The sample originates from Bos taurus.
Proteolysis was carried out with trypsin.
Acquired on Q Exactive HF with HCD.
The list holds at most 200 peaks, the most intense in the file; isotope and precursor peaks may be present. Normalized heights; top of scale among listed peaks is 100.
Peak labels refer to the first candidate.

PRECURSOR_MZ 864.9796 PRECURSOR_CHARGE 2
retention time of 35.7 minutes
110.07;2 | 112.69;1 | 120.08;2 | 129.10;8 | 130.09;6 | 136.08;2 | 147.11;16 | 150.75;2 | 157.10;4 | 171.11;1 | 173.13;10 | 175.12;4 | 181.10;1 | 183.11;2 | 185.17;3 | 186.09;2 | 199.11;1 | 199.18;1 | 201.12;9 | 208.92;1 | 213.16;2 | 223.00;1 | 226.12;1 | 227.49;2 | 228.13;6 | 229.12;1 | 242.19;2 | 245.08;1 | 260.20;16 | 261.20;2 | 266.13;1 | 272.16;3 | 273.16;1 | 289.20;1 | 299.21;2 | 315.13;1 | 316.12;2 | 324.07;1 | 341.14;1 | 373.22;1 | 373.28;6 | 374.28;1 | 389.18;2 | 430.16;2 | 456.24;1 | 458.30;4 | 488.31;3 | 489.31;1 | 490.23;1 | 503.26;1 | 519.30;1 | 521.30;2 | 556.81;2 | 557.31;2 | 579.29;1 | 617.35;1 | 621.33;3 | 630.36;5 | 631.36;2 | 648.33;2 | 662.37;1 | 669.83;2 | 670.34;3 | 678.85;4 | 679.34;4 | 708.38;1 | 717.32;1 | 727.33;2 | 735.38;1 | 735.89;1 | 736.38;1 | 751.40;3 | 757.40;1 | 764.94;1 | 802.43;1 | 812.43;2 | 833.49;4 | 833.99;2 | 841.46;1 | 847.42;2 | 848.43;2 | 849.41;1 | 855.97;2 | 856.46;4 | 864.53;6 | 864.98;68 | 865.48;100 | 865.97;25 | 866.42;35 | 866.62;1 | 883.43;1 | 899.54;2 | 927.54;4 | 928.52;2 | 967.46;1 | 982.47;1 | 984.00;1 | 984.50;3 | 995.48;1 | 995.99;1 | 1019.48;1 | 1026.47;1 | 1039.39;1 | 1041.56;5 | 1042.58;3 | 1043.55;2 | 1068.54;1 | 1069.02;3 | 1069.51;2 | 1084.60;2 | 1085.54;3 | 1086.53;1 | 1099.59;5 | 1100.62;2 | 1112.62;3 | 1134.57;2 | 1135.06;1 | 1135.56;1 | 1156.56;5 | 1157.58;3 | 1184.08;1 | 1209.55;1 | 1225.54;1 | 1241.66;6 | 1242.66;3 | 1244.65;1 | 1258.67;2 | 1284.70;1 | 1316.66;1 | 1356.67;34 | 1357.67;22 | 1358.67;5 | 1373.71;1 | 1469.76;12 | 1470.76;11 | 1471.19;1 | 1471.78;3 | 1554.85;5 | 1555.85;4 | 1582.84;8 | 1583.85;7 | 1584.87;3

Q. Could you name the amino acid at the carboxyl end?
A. Residue: lysine (K).

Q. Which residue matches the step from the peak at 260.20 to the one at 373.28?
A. Observed difference: 113.08. Matching residue: leucine or isoleucine (L/I). Residue mass: 113.08.

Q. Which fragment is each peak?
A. y1 = 147.11 | y2 = 260.20 | y3 = 373.28 | y4 = 488.31 | y5 = 617.35 | y7 = 802.43 | y10 = 1099.59 | b2 = 201.12 | b3 = 272.16 | b6 = 630.36 | b9 = 927.54 | b10 = 1041.56 | b10^2 = 521.30 | b11 = 1112.62 | b11^2 = 556.81 | b12 = 1241.66 | b12^2 = 621.33 | b13 = 1356.67 | b13^2 = 678.85 | b14 = 1469.76 | b14^2 = 735.38 | b15 = 1582.84 | y1-18 = 129.10 | y1-17 = 130.09 | b2-18 = 183.11 | b5-18 = 456.24 | b13-18^2 = 669.83 | b13-17^2 = 670.34 | a2 = 173.13 | a15 = 1554.85 | prec-18^2 = 855.97 | prec-17^2 = 856.46 | prec^2 = 864.98 | internal PT-28 = 171.11 | internal PT-18 = 181.10 | internal NA = 186.09 | internal PT = 199.11 | internal DL = 229.12 | internal ED = 245.08 | internal NAE = 315.13 | internal AED = 316.12 | internal NAED = 430.16 | y2 iso1 = 261.20 | b3 iso1 = 273.16 | y3 iso1 = 374.28 | b11^2 iso1 = 557.31 | b6 iso1 = 631.36 | prec^2 iso1 = 865.48 | b12 iso1 = 1242.66 | b13 iso1 = 1357.67 | b13 iso2 = 1358.67 | b14 iso1 = 1470.76 | a15 iso1 = 1555.85 | b15 iso1 = 1583.85

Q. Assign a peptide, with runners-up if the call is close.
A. SLATTRPTVNAEDLLK
How sure: 0.99

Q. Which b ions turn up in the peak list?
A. b2, b3, b6, b9, b10, b11, b12, b13, b14 and b15.

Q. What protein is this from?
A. vesicle-fusing ATPase (VPS4A, G3X8E2), residues 410 to 425.